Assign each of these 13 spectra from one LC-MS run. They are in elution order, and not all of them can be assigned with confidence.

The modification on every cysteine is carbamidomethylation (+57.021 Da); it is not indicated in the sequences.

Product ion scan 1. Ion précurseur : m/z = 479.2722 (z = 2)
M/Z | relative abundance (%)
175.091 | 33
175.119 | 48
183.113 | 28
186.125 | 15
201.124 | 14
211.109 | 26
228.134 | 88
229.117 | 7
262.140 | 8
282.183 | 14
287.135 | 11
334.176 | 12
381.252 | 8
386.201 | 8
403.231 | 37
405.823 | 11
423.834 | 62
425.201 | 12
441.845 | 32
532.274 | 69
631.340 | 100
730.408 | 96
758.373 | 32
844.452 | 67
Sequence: INVVEVER [99%]
Fragment ions:
ion	m/z
y1	175.119
internal VE-CO	201.124
b2-NH3	211.109
b2	228.134
internal VE	229.117
y2-NH3	287.135
y3-NH3	386.201
y3	403.231
y4	532.274
y5	631.340
y6	730.408
y7	844.452

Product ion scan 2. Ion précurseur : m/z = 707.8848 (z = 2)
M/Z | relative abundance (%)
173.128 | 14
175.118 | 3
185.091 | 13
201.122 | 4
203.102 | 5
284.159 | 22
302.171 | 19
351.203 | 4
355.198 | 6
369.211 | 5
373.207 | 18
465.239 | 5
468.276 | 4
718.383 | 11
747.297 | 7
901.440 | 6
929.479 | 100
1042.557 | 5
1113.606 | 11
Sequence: TTVALPNGTGQTVR [90%]
Fragment ions:
ion	m/z
internal TV-CO	173.128
y1	175.118
b2-H2O	185.091
internal TV	201.122
b2	203.102
b3-H2O	284.159
b3	302.171
b4-H2O	355.198
b4	373.207
y9++	465.239
b5-H2O	468.276
y7	718.383
y9	929.479
y10	1042.557
y11	1113.606

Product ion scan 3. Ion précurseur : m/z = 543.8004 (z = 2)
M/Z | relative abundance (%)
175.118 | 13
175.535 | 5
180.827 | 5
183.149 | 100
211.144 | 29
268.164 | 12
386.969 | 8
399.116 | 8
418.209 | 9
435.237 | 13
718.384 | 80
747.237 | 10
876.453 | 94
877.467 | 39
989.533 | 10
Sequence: PIGTPSVPYR [99%]
Fragment ions:
ion	m/z
y1	175.118
a2	183.149
b2	211.144
b3	268.164
y3-NH3	418.209
y3	435.237
y6	718.384
y8	876.453
y9	989.533

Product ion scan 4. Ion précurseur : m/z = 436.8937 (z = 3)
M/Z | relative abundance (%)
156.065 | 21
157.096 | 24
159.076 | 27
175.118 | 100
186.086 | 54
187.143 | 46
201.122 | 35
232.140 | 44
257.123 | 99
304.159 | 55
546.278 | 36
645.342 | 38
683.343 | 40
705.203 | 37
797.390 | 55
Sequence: GVGQAVNHIEER [99%]
Fragment ions:
ion	m/z
b2	157.096
y1	175.118
internal GQ	186.086
internal GQA	257.123
y2	304.159
y4	546.278
y5	683.343
y6	797.390

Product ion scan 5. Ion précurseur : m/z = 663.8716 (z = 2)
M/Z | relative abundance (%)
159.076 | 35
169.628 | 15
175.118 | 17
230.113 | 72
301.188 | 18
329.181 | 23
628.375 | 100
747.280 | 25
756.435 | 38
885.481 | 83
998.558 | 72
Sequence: SAAVLEQPVLGSR [99%]
Fragment ions:
ion	m/z
b2	159.076
y1	175.118
b3	230.113
a4	301.188
b4	329.181
y6	628.375
y7	756.435
y8	885.481
y9	998.558

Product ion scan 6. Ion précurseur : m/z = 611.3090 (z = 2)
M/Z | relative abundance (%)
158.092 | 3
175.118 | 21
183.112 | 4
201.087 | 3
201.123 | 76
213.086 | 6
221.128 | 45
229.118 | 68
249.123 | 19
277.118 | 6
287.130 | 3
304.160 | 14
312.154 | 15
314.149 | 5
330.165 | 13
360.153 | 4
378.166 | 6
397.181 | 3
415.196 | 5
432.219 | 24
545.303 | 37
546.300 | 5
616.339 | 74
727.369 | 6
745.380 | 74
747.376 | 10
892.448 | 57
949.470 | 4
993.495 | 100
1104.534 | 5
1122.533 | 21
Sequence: VETFEALQER [99%]
Fragment ions:
ion	m/z
y1-NH3	158.092
y1	175.118
internal EA	201.087
a2	201.123
internal TF-CO	221.128
b2	229.118
internal TF	249.123
internal FE	277.118
y2	304.160
b3-H2O	312.154
b3	330.165
internal ETF-H2O	360.153
internal ETF	378.166
y3-NH3	415.196
y3	432.219
y4	545.303
y5	616.339
y6-H2O	727.369
y6	745.380
y7	892.448
y8	993.495
y9-H2O	1104.534
y9	1122.533

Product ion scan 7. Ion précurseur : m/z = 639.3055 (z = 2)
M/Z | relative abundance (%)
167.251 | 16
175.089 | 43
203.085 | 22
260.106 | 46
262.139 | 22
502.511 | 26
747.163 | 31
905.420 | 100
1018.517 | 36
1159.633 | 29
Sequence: AMGLSDNDVIDK [45%]; alternatively AMGLSDNDVLDK [45%]
I/L variants: identical fragment masses.
Fragment ions, assuming the first:
ion	m/z
a2	175.089
b2	203.085
b3	260.106
y2	262.139
y8	905.420

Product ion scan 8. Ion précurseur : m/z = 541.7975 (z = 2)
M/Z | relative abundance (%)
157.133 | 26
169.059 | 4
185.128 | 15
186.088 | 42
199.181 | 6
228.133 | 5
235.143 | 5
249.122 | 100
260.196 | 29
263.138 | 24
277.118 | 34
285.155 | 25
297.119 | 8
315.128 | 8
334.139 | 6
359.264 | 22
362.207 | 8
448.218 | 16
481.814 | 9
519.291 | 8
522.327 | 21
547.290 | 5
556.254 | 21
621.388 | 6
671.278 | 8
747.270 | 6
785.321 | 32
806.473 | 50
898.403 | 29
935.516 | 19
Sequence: FEGQVYVLK [99%]
Fragment ions:
ion	m/z
internal GQ	186.088
internal QV	228.133
internal VY-CO	235.143
a2	249.122
y2	260.196
internal VY	263.138
b2	277.118
internal GQV	285.155
internal EGQ-H2O	297.119
internal EGQ	315.128
b3	334.139
y3	359.264
internal VYV	362.207
internal GQVY	448.218
y4	522.327
y7	806.473
y8	935.516

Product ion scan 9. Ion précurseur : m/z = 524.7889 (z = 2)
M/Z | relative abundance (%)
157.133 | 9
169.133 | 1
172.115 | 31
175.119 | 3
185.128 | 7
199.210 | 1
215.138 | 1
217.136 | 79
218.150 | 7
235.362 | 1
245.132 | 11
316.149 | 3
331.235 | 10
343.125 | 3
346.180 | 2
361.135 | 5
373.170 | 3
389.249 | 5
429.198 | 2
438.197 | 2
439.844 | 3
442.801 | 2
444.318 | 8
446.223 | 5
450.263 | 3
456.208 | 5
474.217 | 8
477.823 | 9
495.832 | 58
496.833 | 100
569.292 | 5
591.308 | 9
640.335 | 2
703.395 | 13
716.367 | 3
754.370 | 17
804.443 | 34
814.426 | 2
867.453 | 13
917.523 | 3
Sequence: MLTSPSTLAK [70%]; alternatively other [30%]
Fragment ions:
ion	m/z
a2	217.136
y2	218.150
b2	245.132
y3	331.235
b3	346.180
internal TSPS	373.170
y9-H2O++	450.263
y7	703.395
y8	804.443
y9	917.523

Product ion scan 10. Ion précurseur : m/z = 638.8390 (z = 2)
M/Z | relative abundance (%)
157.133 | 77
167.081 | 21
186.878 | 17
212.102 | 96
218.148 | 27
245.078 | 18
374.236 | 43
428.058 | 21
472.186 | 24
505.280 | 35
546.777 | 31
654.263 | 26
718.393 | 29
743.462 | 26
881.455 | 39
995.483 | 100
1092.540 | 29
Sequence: AIPNYNVMGVAK [99%]
Fragment ions:
ion	m/z
a2	157.133
internal PN	212.102
y2	218.148
y4	374.236
y5	505.280
y10++	546.777
y7	718.393
y8	881.455
y9	995.483
y10	1092.540

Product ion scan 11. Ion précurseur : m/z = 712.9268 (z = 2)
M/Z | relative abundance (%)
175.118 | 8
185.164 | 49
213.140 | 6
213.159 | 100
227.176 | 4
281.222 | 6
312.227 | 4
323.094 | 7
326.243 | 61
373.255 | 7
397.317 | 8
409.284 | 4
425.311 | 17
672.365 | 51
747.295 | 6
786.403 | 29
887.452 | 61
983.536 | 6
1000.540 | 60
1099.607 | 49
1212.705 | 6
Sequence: VLIVLTNPSDVVR [99%]
Fragment ions:
ion	m/z
y1	175.118
a2	185.164
b2	213.159
internal LI	227.176
b3	326.243
y3	373.255
a4	397.317
b4	425.311
y6	672.365
y7	786.403
y8	887.452
y9	1000.540
y10	1099.607

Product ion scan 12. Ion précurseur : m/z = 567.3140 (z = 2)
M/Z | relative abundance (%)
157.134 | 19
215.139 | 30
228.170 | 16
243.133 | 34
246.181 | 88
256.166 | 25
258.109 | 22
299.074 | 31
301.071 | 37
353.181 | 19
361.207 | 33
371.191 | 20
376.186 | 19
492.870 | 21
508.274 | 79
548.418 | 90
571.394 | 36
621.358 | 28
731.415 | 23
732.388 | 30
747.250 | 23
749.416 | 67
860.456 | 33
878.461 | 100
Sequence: AAIEQLFDVK [99%]
Fragment ions:
ion	m/z
internal IE-CO	215.139
a3	228.170
internal IE	243.133
y2	246.181
b3	256.166
internal EQ	258.109
internal IEQ-H2O	353.181
y3	361.207
internal IEQ	371.191
internal LFD	376.186
y4	508.274
y5	621.358
y6-H2O	731.415
y6-NH3	732.388
y6	749.416
y7-H2O	860.456
y7	878.461

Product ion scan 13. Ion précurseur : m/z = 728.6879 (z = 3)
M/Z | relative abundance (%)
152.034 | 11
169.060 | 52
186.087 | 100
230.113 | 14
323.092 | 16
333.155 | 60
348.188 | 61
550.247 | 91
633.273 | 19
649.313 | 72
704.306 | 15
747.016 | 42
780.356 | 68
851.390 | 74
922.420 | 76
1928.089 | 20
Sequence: GQFISTSEIDALAAMVSDSNK [90%]
Fragment ions:
ion	m/z
b2-NH3	169.060
b2	186.087
b3	333.155
y3	348.188
y5	550.247
y6	649.313
y7	780.356
y8	851.390
y9	922.420

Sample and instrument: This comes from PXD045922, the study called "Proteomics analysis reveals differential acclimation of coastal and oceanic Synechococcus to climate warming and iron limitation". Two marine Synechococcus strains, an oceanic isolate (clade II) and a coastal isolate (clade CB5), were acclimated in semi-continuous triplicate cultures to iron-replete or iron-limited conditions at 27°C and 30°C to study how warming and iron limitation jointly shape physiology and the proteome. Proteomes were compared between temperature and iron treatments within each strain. Sample conditions: organism: Synechococcus sp; material: cells; medium: Aquil synthetic seawater. The enzyme used for digestion was trypsin. For these measurements the instrument was Q Exactive.